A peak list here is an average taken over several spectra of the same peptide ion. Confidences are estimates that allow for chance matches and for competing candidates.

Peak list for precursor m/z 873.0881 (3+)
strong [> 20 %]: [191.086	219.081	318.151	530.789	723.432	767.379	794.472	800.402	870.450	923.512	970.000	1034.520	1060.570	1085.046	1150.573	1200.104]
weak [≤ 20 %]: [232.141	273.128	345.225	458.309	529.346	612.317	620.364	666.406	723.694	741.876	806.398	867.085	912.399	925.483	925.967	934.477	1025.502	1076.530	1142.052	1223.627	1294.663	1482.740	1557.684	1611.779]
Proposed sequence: SMVMTEAQKESTAYHEAGHAIIGR
Confidence: 99%
Alternative assignments: none found
Elemental formula: C110H177N33O37S2; Calculated monoisotopic mass: 2616.2425 Da; Bonds covered: 20 of 23; Species: Escherichia coli; Order not fixed by the main ion series: S1-M2, S11-T12, G23-R24
Fragment matches: 232.141 = y2, 345.225 = y3, 458.309 = y4, 529.346 = y5, 666.406 = y6, 723.432 = y7, 794.472 = y8, 923.512 = y9, 1060.570 = y10, 530.789 = y10 2+, 1223.627 = y11, 612.317 = y11 2+, 1294.663 = y12, 1482.740 = y14, 741.876 = y14 2+, 1611.779 = y15, 806.398 = y15 2+, 870.450 = y16 2+, 934.477 = y17 2+, 970.000 = y18 2+, 1034.520 = y19 2+, 1085.046 = y20 2+, 1150.573 = y21 2+, 767.379 = y21 3+, 1200.104 = y22 2+, 800.402 = y22 3+, 219.081 = b2, 318.151 = b3, 1557.684 = b14, 912.399 = b16 2+, 925.483 = y17-H2O 2+, 925.967 = y17-NH3 2+, 1025.502 = y19-H2O 2+, 1076.530 = y20-NH3 2+, 1142.052 = y21-NH3 2+, 191.086 = a2, 867.085 = precursor-H2O 3+

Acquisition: Sample origin: Escherichia coli. Peptide fragmentation: HCD.